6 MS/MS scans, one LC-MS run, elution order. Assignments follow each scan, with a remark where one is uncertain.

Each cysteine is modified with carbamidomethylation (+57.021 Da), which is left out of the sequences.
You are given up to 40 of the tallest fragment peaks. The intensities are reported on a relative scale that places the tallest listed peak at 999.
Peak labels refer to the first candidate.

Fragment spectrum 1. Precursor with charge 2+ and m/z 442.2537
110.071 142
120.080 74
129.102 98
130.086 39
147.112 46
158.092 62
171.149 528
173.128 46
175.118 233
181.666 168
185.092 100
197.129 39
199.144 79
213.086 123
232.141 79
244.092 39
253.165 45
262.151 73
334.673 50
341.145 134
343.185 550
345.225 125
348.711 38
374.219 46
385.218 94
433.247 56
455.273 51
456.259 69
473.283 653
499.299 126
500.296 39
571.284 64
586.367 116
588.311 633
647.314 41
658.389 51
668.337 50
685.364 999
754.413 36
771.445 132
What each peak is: y1-17 (158.092) | a2 (171.149) | y1 (175.118) | internal-PD-28 (185.092) | internal-VP (197.129) | b2 (199.144) | internal-PD (213.086) | y2 (232.141) | internal-DQ (244.092) | y6-17(2+) (334.673) | internal-PDQ (341.145) | y6(2+) (343.185) | y3 (345.225) | precursor-18(2+) (433.247) | y4-18 (455.273) | y4-17 (456.259) | y4 (473.283) | y5-17 (571.284) | y5 (588.311) | y6-17 (668.337) | y6 (685.364)
Match: VVPDQLGR, 99%

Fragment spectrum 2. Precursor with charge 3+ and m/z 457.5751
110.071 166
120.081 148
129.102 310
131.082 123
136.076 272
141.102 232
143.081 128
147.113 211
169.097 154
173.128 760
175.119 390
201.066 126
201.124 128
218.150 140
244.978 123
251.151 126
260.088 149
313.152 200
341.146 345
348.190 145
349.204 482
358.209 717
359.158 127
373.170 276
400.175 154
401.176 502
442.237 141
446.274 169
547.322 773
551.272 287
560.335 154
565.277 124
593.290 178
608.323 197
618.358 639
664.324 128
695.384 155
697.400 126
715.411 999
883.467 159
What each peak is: imm(H) (110.071) | y1-18 (129.102) | y1 (147.113) | y4 (348.190) | y7 (593.290) | b5 (608.323) | y8 (664.324)
Match: M[+15.9949]PHLLVAGSTGSGK, 90%

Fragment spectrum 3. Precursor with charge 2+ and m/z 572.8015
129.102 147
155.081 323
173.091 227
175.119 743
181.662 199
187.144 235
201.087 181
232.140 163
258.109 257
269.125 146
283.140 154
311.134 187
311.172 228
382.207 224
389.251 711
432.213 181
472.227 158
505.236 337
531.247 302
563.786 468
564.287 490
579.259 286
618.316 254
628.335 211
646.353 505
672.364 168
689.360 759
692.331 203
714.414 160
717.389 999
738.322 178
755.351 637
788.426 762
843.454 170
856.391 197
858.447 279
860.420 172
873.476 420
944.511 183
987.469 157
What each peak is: a2 (173.091) | y1 (175.119) | b2 (201.087) | y2 (232.140) | internal-AEG (258.109) | b4-18 (311.134) | y4 (432.213) | precursor-17(2+) (564.287) | y6-18 (628.335) | y6 (646.353) | y7 (717.389) | y9 (873.476) | y10 (944.511)
Match: EAAGVATLAEGR, 99%
Apparently also in the isolation window: REWPADTIR, 2+, precursor 572.30. Ions: y3 (389.251) | b3 (472.227) | y6 (672.364) | b6 (755.351) | b7 (856.391) | y7 (858.447)

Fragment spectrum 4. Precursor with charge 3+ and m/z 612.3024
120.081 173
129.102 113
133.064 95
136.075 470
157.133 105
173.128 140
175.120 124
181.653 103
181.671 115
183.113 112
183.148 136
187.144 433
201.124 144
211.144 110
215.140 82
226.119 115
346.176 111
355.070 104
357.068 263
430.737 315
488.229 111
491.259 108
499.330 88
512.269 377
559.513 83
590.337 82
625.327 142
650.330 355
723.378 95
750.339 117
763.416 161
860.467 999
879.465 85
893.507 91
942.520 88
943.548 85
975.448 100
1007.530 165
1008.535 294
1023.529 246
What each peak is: imm(F) (120.081) | a2 (157.133) | y1 (175.120) | internal-PGA (226.119) | y3-17 (346.176) | y11(2+) (488.229) | y5 (491.259) | y8 (750.339) | y11 (975.448)
Match: ALAGFGLTEPGAGSDAGSTR, 60%
Apparently also in the isolation window: VTYPLSTMVGR, 2+, precursor 612.33. Ions: b2 (201.124) | y6 (650.330) | y7 (763.416) | y8 (860.467) | y9 (1023.529)

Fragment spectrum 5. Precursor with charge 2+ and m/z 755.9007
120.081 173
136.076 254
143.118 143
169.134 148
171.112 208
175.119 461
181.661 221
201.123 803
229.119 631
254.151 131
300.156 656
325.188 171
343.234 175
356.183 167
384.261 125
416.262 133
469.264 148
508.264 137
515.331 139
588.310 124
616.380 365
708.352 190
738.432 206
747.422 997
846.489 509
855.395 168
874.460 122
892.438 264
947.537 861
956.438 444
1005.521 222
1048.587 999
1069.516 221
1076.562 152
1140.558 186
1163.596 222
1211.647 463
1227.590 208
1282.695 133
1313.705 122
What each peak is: imm(Y) (136.076) | y1 (175.119) | a2 (201.123) | b2 (229.119) | b3 (300.156) | y3 (416.262) | y4 (515.331) | y5 (616.380) | y6 (747.422) | y7 (846.489) | y8 (947.537) | y9 (1048.587) | y10 (1211.647) | y11 (1282.695)
Match: DLAYTTVMTVLQR, 99%
Apparently also in the isolation window: VALSALTM[+15.9949]AEWFR, 2+, precursor 755.89. Ions: b2 (171.112) | y3 (508.264) | y5 (708.352) | y7 (956.438) | y8 (1069.516) | y9 (1140.558) | y10 (1227.590)

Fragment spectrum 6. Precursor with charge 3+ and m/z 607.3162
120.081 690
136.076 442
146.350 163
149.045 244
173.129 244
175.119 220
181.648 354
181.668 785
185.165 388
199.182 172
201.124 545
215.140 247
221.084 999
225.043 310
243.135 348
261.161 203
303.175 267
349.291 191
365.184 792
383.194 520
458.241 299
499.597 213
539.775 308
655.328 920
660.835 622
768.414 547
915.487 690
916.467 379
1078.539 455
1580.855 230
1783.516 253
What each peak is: imm(F) (120.081) | imm(Y) (136.076) | internal-TV-28 (173.129) | y1 (175.119) | internal-TV (201.124) | internal-LT (215.140) | internal-LE (243.135) | internal-FI (261.161) | y3 (303.175) | b4-18 (383.194) | y8(2+) (458.241) | y9(2+) (539.775) | y6 (655.328) | y11(2+) (660.835) | y7 (768.414) | y8 (915.487) | y9 (1078.539)
Match: EGLTVLEYFINTHGAR, 90%

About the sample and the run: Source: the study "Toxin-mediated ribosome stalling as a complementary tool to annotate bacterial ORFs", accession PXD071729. The origin of the sample is Mycobacterium tuberculosis H37Rv. Protease for the digest: trypsin. Instrument = Orbitrap Eclipse.